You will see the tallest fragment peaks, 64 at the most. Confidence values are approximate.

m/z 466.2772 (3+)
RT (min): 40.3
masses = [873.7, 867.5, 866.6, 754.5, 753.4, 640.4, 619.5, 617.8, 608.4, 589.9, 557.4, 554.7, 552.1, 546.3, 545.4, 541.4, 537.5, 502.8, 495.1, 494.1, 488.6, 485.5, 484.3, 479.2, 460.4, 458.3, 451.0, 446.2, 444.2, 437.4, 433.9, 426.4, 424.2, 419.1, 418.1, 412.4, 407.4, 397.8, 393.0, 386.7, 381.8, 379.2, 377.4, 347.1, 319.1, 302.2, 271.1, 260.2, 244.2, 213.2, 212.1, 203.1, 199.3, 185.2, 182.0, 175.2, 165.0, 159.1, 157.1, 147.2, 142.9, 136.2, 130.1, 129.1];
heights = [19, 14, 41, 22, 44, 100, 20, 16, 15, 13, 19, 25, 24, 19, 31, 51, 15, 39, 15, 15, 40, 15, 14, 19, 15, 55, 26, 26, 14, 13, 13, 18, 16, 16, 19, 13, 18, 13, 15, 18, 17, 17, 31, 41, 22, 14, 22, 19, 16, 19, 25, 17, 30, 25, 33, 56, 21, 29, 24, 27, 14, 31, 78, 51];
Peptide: TTGTAVILVGHVTK (99%)
PTMs: none
Precursor error: +0.9 ppm
Source protein: DNA repair protein RadA (radA, A0AAX3WEV8)
Protein positions: 209-222
Precursor neutral mass: 1395.810 Da
Order not shown by the fragments: T4-V6, V12-T13
Peak annotations: y1 +K at 147.2; y3 +VT at 347.1; y4 +H at 484.3; y5 +G at 541.4; y6 +V at 640.4; y7 +L at 753.4; y7++ at 377.4; y8 +I at 866.6; y8++ at 433.9; b2 +TT at 203.1; b3 +G at 260.2; b8++ at 379.2; y1-H2O at 129.1; y1-NH3 at 130.1; a2 at 175.2; precursor-H2O+++ at 460.4; y7 13C at 754.5; y8 13C at 867.5

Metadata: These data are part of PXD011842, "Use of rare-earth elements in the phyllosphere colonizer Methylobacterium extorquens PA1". The material is from Methylorubrum extorquens PA1. The protease here was trypsin. Fragmentation by HCD; spectra measured on Orbitrap Fusion. Fragments were measured at unit resolution, so match them within 0.5 m/z.